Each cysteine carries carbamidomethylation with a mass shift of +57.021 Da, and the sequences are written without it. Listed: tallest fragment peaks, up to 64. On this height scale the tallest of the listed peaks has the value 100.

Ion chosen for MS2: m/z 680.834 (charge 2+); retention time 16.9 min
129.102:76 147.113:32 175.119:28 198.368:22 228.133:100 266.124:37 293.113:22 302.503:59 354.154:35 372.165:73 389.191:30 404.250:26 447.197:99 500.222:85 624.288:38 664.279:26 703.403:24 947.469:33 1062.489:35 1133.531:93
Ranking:
- INADDEAEVKEK | near certain
Modifications: none
Monoisotopic mass: 1359.6518 Da
Bonds covered: 7 of 11
Source protein: Uncharacterized protein (A0A7M7LM08)
Order not shown by the fragments: D5-E6, A7-V9, K10-E11
Explained peaks: {"129.102": "y1-18", "147.113": "y1", "228.133": "b2", "404.250": "y3", "624.288": "y11(2+)", "703.403": "y6", "947.469": "y8", "1062.489": "y9", "1133.531": "y10"}

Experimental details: Sample organism: Nasonia vitripennis. Proteins were proteolysed with trypsin. Data were collected on Q Exactive HF.